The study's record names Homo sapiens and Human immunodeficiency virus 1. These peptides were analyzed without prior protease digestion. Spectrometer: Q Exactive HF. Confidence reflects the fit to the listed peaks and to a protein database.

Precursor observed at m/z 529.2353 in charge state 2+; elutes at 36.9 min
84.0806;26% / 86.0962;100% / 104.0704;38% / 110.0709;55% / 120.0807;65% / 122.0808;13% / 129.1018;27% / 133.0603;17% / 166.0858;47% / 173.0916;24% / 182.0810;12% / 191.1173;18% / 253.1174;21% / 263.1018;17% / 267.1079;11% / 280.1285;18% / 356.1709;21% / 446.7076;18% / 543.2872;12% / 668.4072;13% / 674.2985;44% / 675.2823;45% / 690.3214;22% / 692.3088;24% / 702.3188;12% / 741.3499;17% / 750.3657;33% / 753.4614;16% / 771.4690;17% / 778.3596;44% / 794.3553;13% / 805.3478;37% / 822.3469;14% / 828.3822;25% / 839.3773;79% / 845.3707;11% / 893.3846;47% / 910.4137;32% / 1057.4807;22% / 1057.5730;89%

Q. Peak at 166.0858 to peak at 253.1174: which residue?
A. Gap: 87.0316 | Match: serine (S) | Residue mass: 87.0320

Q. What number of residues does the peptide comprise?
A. Residues: 9.

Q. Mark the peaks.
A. {"86.0962": "L/I immonium", "120.0807": "F immonium", "166.0858": "y1", "253.1174": "y2", "543.2872": "b5", "690.3214": "b6", "741.3499": "b7-CH4SO", "805.3478": "b7", "828.3822": "b8-CH4SO"}

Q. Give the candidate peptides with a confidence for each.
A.
#1 ISRGEM[+15.9949]DSF (99%)

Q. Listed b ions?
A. b5, b6 and b7.